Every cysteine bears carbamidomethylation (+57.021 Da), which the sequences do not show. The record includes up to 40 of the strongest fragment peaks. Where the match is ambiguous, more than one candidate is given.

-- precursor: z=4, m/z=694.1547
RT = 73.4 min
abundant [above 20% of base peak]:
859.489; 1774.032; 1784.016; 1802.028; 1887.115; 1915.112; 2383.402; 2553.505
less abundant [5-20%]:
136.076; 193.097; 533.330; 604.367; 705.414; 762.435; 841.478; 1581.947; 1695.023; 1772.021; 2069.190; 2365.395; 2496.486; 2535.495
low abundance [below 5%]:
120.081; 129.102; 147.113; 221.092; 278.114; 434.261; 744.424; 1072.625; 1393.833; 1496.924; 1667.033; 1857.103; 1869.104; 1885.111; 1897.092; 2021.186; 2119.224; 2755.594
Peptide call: GYGITLGNSLRRILLSSLPGTAVTSVK (confidence 0.90)
Mods: none; Calculated monoisotopic mass: 2772.5862 Da; Error: +1.3 ppm; Explained intensity: 90%; Bond coverage: 11 of 26; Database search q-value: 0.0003; Precursor neutral mass: 2772.590 Da
Fragment assignments: 129.102 = y(1)-H2O; 136.076 = Imm-Y; 147.113 = y(1); 193.097 = a(2); 221.092 = b(2); 278.114 = b(3); 434.261 = y(4); 533.330 = y(5); 604.367 = y(6); 705.414 = y(7); 744.424 = y(8)-H2O; 762.435 = y(8); 841.478 = y(9)-H2O; 859.489 = y(9); 1774.032 = a(17); 1784.016 = b(17)-H2O; 1802.028 = b(17); 1887.115 = a(18); 1897.092 = b(18)-H2O; 1915.112 = b(18); 2069.190 = b(20); 2365.395 = y(23)-H2O; 2383.402 = y(23); 2496.486 = y(24); 2535.495 = y(25)-H2O; 2553.505 = y(25)

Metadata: The proteins had been digested by trypsin. The peptides were measured on Orbitrap Exploris 480.